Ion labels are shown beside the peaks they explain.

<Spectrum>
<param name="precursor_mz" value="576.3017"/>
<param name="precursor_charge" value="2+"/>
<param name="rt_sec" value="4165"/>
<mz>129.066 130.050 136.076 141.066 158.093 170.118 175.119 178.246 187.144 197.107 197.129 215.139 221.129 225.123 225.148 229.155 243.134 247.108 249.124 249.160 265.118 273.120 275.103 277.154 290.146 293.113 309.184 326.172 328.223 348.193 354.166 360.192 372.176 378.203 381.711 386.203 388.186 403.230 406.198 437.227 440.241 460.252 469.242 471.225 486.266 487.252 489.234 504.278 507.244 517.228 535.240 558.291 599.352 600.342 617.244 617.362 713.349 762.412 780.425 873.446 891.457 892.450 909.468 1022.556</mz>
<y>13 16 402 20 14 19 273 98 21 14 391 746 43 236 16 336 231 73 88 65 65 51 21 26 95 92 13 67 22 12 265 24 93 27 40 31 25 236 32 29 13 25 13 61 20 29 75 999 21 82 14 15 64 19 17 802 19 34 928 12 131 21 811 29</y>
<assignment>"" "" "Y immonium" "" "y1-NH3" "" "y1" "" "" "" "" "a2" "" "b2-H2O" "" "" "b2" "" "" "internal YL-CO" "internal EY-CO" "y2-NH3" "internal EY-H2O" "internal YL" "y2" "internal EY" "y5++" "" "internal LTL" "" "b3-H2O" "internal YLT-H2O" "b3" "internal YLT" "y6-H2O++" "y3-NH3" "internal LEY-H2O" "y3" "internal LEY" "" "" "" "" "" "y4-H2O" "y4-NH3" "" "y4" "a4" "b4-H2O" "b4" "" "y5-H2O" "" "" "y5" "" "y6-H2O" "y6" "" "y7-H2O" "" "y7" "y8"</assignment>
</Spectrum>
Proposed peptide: ELEYLTLDR
Confidence: confident
Alternatives: none
Chemical formula: C51H82N12O18
Precursor mass error: +1.6 ppm
Bond coverage: 8 of 8
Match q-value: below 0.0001

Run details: The sample was sourced from Moorella thermoacetica ATCC 39073. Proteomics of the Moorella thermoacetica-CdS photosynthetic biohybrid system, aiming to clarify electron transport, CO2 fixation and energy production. The sample: strain: ATCC 39073. The protein sample was treated with trypsin for digestion. For these measurements the instrument was Orbitrap Fusion Lumos and fragmentation was done by HCD.